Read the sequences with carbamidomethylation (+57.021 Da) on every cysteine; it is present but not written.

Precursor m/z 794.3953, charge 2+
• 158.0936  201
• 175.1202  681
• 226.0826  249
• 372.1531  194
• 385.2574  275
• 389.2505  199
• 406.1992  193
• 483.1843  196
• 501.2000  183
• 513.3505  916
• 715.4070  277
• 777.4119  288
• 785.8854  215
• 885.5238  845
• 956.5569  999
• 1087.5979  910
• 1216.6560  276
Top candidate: ENQEMAGLSDKPIR
Confidence: high, 99%
Elemental formula: C65H110N20O24S
Error: +2.4 ppm
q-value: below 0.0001
Observed mass: 1586.776 Da
Residues whose order the peaks leave open: E1-Q3, G7-L8, S9-D10, P12-I13
What each peak is:
mz,ion
175.1202,y1
385.2574,y3
513.3505,y4
715.4070,y6
885.5238,y8
956.5569,y9
1087.5979,y10
1216.6560,y11
372.1531,b3
501.2000,b4
158.0936,y1-NH3
226.0826,b2-H2O
483.1843,b4-H2O
785.8854,parent-NH3(2+)

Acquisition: The sample comes from Brucella abortus. Sample conditions: strain: 104-M; material: cells. enzyme=trypsin. The spectra were recorded on Q Exactive.